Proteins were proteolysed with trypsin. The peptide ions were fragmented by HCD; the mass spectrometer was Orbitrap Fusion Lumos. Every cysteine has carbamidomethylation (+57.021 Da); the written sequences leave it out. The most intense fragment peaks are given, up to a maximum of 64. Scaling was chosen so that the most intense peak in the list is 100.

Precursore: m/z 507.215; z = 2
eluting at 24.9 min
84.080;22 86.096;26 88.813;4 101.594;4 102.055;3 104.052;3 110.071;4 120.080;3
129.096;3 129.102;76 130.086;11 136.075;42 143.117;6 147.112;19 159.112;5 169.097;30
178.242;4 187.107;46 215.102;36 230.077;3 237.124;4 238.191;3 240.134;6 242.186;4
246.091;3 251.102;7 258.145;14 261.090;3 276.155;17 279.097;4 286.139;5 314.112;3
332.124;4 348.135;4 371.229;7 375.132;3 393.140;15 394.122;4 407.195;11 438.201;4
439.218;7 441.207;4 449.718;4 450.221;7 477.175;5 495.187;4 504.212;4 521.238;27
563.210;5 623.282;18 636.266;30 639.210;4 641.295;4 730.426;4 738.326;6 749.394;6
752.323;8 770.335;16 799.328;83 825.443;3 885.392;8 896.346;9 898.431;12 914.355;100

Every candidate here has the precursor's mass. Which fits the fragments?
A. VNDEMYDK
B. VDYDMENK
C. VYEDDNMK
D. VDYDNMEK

(D)
Matches among the b and y ions: 2 for A, 6 for B, 2 for C and 8 for D.

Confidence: 0.99
Annotated peaks: immonium K-NH3 at 84.080 | immonium E at 102.055 | immonium M at 104.052 | y1-H2O at 129.102 | y1-NH3 at 130.086 | immonium Y at 136.075 | y1 at 147.112 | a2 at 187.107 | b2 at 215.102 | internal-DN at 230.077 | internal-NM at 246.091 | internal-DY-CO at 251.102 | y2-H2O at 258.145 | internal-ME at 261.090 | y2 at 276.155 | internal-DY at 279.097 | internal-NME at 375.132 | internal-YDN at 393.140 | internal-DYD at 394.122 | y3 at 407.195 | y4-NH3 at 504.212 | y4 at 521.238 | y5 at 636.266 | y6 at 799.328 | y7-H2O at 896.346 | y7 at 914.355